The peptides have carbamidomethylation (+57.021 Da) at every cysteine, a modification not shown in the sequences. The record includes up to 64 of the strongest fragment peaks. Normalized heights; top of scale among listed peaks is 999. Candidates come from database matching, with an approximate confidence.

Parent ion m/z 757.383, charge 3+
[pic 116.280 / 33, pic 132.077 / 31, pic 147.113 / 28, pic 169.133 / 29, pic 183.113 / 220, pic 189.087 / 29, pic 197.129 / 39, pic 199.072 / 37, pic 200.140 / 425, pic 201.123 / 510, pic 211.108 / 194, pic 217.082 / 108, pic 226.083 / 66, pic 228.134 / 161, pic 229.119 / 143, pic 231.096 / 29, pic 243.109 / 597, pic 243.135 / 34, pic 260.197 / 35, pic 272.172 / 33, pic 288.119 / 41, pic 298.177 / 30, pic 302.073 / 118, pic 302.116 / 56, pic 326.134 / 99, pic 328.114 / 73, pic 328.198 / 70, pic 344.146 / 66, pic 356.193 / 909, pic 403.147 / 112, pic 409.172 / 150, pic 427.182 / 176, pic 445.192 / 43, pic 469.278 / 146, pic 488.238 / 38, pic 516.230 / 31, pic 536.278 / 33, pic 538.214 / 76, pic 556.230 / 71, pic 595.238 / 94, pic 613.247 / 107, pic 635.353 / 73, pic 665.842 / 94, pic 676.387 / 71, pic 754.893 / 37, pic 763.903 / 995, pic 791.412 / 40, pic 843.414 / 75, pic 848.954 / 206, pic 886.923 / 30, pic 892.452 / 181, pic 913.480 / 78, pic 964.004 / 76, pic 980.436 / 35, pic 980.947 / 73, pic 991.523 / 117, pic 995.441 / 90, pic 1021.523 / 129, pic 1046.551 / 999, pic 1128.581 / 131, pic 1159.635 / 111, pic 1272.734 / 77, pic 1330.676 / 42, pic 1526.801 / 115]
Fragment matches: internal-PV-CO at 169.133 | internal-DT-CO at 189.087 | internal-PV at 197.129 | internal-DT-H2O at 199.072 | a2 at 201.123 | b2-H2O at 211.108 | internal-DT at 217.082 | b2 at 229.119 | internal-TE at 231.096 | internal-TEG at 288.119 | internal-PVT at 298.177 | b3-H2O at 326.134 | b3 at 344.146 | internal-DTEG at 403.147 | b4-H2O at 427.182 | b4 at 445.192 | b5-H2O at 556.230 | b6-H2O at 613.247 | internal-PVTTHV at 635.353 | y12²⁺ at 665.842 | y6 at 676.387 | y14-H2O²⁺ at 754.893 | y14²⁺ at 763.903 | y7 at 791.412 | y16²⁺ at 848.954 | y8 at 892.452 | y17²⁺ at 913.480 | y18²⁺ at 964.004 | y9 at 991.523 | y19²⁺ at 1021.523 | y10 at 1128.581 | y12 at 1330.676 | y14 at 1526.801
Candidates:
1. EVDTEGIPVTTHVTDAISVMR: 99%
Theoretical neutral mass: 2269.1260 Da | Explained intensity: 46% | Cleavages seen: 11 of 20
Likely interfering peptide: NQLIPPTFVSVDGK (2+), giving y1 at 147.113 | b2 at 243.109 | b3 at 356.193 | b4 at 469.278 | y10 at 1046.551 | y11 at 1159.635

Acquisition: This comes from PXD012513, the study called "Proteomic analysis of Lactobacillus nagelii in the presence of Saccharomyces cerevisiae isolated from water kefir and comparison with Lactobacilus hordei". Digestion of the proteins employed trypsin. Instrument and fragmentation method: Q Exactive HF, HCD.